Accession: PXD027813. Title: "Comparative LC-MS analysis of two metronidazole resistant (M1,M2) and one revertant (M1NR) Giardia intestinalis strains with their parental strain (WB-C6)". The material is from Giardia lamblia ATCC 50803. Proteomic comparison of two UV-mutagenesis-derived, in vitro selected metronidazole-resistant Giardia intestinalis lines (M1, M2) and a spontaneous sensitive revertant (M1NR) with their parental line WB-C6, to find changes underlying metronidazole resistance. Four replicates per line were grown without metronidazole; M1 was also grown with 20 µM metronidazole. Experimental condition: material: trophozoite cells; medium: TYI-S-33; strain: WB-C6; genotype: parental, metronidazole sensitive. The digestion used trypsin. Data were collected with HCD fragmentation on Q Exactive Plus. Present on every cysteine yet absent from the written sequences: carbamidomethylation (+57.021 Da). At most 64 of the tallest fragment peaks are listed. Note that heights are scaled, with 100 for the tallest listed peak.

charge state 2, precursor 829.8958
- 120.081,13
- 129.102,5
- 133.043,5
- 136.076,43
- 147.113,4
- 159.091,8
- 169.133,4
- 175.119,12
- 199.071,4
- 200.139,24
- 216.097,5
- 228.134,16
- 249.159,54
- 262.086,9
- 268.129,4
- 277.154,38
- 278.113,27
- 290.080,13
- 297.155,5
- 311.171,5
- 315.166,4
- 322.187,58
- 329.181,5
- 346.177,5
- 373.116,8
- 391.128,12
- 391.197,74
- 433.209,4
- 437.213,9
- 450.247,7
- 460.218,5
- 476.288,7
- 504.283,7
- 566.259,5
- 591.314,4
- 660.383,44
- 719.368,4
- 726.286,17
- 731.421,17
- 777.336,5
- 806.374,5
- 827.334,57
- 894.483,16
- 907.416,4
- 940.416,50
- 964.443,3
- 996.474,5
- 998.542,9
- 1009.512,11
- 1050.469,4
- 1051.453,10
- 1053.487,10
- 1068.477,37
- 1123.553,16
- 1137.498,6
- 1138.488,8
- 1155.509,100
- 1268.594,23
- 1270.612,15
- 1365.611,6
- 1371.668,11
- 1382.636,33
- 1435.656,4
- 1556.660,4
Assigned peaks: y9+ 1155.509, b3+ 391.197, y2+ 322.187, y6+ 827.334, a2+ 249.159, y7+ 940.416, imm Y 136.076, b2+ 277.154, y8+ 1068.477, y11+ 1382.636, internal YN 278.113, internal NL-CO 200.139, y10+ 1268.594, y5+ 726.286, internal NL 228.134, imm F 120.081, internal CE 290.080, internal TCE 391.128, y1+ 175.119, y8-NH3+ 1051.453, internal TC 262.086, y3+ 437.213, internal TCE-H2O 373.116, y9-NH3+ 1138.488, a4+ 476.288, b4+ 504.283, y9-H2O+ 1137.498, y11-NH3+ 1365.611, y4+ 566.259, internal LSQ 329.181, internal NLS-H2O 297.155, imm C(cam) 133.043, internal SQ 216.097, internal LSQ-H2O 311.171, b6+ 719.368, internal NLS 315.166, y8-H2O+ 1050.469, b5+ 591.314
Candidate: IYNLSQLTCEDFR (0.99)
Molecular formula: C72H111N19O24S
Monoisotopic mass: 1657.7770 Da
Mass error: +0.0 ppm
Explained intensity: 78%
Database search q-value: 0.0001
Species: Giardia intestinalis
Observed mass: 1657.777 Da